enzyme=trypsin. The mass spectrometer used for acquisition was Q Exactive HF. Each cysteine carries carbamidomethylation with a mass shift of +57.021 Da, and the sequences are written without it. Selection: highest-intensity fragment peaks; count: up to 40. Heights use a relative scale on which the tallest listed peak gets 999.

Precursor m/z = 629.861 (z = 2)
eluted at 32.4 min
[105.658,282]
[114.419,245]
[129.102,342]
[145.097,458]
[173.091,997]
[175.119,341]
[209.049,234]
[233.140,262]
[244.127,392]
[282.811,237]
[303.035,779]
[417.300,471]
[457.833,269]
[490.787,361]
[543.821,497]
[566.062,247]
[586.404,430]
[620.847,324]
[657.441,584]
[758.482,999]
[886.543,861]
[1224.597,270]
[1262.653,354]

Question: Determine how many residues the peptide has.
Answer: It has 12 residues.

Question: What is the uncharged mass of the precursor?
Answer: The neutral mass is 1257.707 Da, from (m/z − 1.00728) × 2.

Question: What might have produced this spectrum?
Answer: TAAEQTAAIVKR (prob. 0.99)

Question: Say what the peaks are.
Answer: 145.097 a2; 173.091 b2; 175.119 y1; 244.127 b3; 543.821 y10^2; 586.404 y5; 620.847 precursor-H2O^2; 657.441 y6; 758.482 y7; 886.543 y8

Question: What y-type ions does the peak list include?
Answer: y1, y5, y6, y7, y8 and y10.

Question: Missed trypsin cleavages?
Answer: The count is 1, after K11.

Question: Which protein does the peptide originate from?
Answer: cysteine desulfurase (BATR1942_11480, A0ABN3ZG14), residues 366 to 377.

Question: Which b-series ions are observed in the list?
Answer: b2 and b3.